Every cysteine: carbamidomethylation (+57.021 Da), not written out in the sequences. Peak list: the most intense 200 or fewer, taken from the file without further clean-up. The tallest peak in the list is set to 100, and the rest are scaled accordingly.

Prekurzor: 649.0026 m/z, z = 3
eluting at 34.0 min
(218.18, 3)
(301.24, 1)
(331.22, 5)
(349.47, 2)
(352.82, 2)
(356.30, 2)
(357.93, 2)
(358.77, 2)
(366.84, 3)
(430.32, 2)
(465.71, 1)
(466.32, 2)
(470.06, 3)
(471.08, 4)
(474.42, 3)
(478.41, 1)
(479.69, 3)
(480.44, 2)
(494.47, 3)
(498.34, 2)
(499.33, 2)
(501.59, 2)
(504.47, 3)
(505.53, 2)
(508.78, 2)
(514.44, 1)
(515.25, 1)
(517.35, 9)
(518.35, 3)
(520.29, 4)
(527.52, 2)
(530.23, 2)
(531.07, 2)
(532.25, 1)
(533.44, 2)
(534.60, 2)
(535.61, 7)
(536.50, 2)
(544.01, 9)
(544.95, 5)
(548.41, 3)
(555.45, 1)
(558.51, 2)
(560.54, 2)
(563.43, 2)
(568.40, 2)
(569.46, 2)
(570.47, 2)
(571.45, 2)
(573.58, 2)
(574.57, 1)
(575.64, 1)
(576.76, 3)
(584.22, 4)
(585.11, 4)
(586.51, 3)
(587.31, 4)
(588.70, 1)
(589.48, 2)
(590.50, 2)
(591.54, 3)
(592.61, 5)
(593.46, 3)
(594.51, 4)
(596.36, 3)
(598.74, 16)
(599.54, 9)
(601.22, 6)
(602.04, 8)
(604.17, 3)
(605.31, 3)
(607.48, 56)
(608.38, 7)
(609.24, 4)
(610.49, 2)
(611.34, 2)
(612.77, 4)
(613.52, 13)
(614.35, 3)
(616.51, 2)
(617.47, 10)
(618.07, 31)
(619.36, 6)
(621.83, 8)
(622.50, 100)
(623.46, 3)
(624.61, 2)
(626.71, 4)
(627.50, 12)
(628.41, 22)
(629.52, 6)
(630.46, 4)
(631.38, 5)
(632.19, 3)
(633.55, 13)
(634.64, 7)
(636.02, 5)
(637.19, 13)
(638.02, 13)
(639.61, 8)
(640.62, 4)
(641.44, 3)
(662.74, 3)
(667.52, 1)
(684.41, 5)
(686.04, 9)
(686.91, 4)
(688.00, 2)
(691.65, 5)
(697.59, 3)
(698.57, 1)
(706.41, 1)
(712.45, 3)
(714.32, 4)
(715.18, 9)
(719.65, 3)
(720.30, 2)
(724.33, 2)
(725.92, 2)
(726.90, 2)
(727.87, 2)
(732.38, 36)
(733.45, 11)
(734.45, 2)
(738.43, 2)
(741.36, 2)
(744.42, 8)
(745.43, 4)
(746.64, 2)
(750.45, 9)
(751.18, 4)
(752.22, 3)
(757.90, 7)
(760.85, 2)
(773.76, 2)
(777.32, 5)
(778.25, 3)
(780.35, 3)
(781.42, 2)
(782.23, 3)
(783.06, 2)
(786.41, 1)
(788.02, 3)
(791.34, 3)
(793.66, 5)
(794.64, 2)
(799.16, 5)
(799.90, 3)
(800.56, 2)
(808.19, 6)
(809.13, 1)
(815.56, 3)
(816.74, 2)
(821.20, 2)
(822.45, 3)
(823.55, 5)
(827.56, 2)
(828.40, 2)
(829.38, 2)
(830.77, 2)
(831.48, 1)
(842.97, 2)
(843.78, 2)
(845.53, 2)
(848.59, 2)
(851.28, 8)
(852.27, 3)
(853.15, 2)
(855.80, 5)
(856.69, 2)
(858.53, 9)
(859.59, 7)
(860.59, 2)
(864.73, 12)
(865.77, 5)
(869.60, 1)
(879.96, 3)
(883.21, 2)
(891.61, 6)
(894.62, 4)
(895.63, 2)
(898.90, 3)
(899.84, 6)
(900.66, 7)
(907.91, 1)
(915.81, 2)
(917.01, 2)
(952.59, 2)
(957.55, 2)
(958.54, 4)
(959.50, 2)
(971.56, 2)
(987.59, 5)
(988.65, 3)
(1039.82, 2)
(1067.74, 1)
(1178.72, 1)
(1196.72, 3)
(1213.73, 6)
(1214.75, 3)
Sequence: LNRNFSPEENVQWLAK, 0.99
PTMs: none
Molecular formula: C87H133N25O26
Mass error: +0.3 ppm
Matched intensity: 25%
From protein: dTTP/UTP pyrophosphatase (maf, Q02169)
Location: 36-51
Residues the ladder does not order: L1-S6, P7-E8, V11-Q12, A15-K16
Assignments:
218.18 y2
331.22 y3
517.35 y4
744.42 y6
858.53 y7
987.59 y8
1213.73 y10
607.48 y10²⁺
732.38 b6
958.54 b8
864.73 b14²⁺
617.47 a5
598.74 y10-H2O²⁺ or y10-NH3²⁺
627.50 y5-H2O or b5-H2O
628.41 y5-NH3 or b5-NH3
518.35 y4 iso1
733.45 b6 iso1
745.43 y6 iso1
959.50 b8 iso1
988.65 y8 iso1
1214.75 y10 iso1

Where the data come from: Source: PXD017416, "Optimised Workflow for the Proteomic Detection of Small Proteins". Sample from Bacillus subtilis subsp. subtilis str. 168. The sample: strain: 168 trp+; material: cells (intracellular proteins); extract: Lys-C digest; method: LTQ Orbitrap Elite, CID. Fragmentation was carried out by CID. Fragments were measured at unit resolution, so match them within 0.5 m/z.